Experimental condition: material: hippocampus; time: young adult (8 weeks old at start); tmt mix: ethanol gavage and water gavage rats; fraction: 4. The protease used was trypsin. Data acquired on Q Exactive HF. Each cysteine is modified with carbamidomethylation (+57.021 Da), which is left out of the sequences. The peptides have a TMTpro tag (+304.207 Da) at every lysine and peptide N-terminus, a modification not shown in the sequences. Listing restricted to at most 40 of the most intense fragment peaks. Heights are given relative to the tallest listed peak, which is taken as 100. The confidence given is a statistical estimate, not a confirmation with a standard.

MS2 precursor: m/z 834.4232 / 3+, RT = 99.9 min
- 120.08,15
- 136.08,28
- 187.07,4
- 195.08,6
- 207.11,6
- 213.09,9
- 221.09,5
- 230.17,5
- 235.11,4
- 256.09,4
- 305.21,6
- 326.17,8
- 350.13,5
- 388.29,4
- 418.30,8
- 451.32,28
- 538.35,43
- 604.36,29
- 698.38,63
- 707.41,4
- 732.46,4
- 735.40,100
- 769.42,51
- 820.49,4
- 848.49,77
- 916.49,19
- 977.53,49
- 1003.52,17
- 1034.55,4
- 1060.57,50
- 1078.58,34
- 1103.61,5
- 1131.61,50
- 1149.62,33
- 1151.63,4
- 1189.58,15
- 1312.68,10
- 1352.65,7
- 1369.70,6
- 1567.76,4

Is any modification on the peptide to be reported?
No, there is none to report.

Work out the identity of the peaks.
451.32 (y1); 538.35 (y2); 698.38 (y3); 769.42 (y4); 916.49 (y5); 1003.52 (y6); 1189.58 (y8); 1352.65 (y9); 418.30 (b1); 604.36 (b3); 735.40 (b4); 848.49 (b5); 977.53 (b6); 1078.58 (b7); 1149.62 (b8); 1312.68 (b9); 1369.70 (b10); 1060.57 (b7-18); 1131.61 (b8-18); 1567.76 (b12-18); 707.41 (a4); 820.49 (a5); 187.07 (int. GE); 207.11 (int. AY-28); 221.09 (int. YG); 235.11 (int. AY); 350.13 (int. YGE); 120.08 (F immonium); 136.08 (Y immonium); 305.21 (intact tag)

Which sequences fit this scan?
LGEMIETAYGESFACSK
Confidence: 99%
Also possible: none in contention